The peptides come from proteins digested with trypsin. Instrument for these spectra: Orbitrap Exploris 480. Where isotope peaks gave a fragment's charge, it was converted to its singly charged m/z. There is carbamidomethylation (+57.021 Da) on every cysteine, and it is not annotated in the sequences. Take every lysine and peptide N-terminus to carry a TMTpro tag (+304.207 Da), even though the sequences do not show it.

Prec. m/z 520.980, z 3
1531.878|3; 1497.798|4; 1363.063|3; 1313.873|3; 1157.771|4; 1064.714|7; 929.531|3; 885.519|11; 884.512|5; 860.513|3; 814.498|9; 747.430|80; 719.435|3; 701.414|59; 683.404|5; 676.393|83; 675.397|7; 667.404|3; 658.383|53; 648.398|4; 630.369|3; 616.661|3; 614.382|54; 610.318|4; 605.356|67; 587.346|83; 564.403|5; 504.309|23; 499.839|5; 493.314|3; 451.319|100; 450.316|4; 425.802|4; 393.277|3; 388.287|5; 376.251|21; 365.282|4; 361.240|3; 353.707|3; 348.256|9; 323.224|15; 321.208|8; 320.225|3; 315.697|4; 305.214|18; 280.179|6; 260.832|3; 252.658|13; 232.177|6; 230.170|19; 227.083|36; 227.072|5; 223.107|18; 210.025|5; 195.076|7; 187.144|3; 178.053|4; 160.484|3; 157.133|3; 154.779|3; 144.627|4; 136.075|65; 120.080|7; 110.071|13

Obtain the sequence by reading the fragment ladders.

The precursor, m/z 520.980 with charge state 3+, has neutral mass 1559.918 Da.

The y-ion series, read from the C-terminus, with a start of 19.018 (water plus a proton):
y1 451.319: +432.301 = K(+304.21)
y2 614.382: +163.063 = Y
y3 701.414: +87.032 = S
y4 814.498: +113.084 = L/I
From the last y ion up to MH+: 746.43 = an open gap

b ladder from the N-terminus, baseline proton = 1.007:
b1 376.251: +375.244 = A with the terminal +304.21
b2 504.309: +128.058 = Q
b3 605.356: +101.047 = T
b4 676.393: +71.037 = A
b5 747.430: +71.037 = A
b6 860.513: +113.083 = L/I
From the last b ion up to MH+ less water: 682.40 = an open gap

AQTAALSYK is the matched peptide, and its calculated mass is 1559.917 Da. The ladders do not distinguish L from I.

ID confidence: confident, 99%
What each peak is:
ion	m/z
immonium Y	136.08
intact tag	305.21
a1	348.26
b1	376.25
y1	451.32
b2	504.31
b3-H2O	587.35
b3	605.36
y2	614.38
a4	648.40
b4-H2O	658.38
b4	676.39
y3-H2O	683.40
y3	701.41
a5	719.44
b5	747.43
y4	814.50
b6	860.51
b7-H2O	929.53